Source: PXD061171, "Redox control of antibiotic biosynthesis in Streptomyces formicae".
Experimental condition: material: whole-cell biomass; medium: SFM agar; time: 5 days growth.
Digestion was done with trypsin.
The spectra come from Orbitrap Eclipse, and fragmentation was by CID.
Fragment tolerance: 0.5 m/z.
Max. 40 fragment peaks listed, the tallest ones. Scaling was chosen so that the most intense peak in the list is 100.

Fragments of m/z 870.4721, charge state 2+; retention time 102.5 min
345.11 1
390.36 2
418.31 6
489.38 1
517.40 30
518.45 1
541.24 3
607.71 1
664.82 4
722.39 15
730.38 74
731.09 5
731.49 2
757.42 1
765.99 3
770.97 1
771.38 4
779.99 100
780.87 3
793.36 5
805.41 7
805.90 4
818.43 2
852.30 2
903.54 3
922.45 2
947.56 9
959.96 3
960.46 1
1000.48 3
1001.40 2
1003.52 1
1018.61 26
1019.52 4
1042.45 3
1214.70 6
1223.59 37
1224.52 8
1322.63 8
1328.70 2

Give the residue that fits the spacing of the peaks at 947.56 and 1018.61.
Here the gap is 71.05, a match for alanine (A) with its residue mass of 71.04.

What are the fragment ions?
- 722.39: y6
- 793.36: y7
- 1223.59: y11
- 1322.63: y12
- 418.31: b1
- 517.40: b2
- 947.56: b6
- 1018.61: b7
- 1214.70: b9
- 1328.70: b10
- 1000.48: b7-H2O
- 390.36: a1
- 489.38: a2
- 518.45: b2 isotope
- 1001.40: b7-H2O isotope
- 1019.52: b7 isotope
- 1224.52: y11 isotope

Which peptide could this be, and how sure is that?
[TMTpro]-LVPGFEAPVNMVY (confident, 99%)

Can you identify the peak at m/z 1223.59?
m/z 1223.59 is assigned as y11, that is, the last 11 residues (PGFEAPVNMVY), charge 1+.

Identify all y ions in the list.
y6, y7, y11 and y12.

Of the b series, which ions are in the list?
b1, b2, b6, b7, b9 and b10.

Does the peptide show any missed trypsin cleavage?
Zero missed sites.